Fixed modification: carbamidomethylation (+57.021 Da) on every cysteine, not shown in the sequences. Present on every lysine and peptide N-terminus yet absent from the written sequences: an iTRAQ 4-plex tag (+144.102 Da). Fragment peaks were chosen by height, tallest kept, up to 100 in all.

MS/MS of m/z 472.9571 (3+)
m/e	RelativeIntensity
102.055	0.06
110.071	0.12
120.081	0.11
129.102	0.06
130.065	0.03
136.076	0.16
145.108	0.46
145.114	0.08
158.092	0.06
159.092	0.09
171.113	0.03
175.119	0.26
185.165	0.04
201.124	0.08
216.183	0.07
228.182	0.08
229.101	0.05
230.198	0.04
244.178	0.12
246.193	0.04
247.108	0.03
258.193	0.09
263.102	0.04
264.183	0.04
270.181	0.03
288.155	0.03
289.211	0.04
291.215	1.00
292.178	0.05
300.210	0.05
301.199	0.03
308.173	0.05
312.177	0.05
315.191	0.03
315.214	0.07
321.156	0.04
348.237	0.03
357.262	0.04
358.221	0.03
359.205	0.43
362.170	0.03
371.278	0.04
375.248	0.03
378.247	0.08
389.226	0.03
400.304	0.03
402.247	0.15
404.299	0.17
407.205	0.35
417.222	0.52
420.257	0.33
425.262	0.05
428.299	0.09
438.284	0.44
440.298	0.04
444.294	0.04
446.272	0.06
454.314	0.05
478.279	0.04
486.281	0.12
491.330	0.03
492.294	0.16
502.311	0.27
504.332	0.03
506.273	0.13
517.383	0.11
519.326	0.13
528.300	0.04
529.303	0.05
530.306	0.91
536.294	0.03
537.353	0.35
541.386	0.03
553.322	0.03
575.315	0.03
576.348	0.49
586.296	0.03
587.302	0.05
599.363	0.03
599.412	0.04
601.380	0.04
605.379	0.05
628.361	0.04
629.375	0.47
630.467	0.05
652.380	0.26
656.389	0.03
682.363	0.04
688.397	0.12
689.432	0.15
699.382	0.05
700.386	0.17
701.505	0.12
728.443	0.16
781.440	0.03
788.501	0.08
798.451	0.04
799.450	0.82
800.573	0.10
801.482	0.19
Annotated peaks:
291.215  y1
420.257  y2
519.326  y3
576.348  y4
689.432  y5
788.501  y6
417.222  b3
530.306  b4
629.375  b5
728.443  b6
402.247  y2-H2O
389.226  a3
502.311  a4
601.380  a5
270.181  internal VLG
102.055  imm(E)
145.108  intact tag
Peptide call: GTNIVVLGVEK
Probability: 0.90
Mods: only the fixed ones
Formula: C58[13C]6H113N15[15N]2O18
Monoisotopic mass: 1415.8591 Da
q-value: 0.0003
Order not fixed by the main ion series: G1-N3

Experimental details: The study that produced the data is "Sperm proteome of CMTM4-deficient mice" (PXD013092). Material from Mus musculus was analysed. The sample: material: sperm; itraq mix: Cmtm4 knockout and wild type. Digest: trypsin. The experiment used Q Exactive as its mass spectrometer.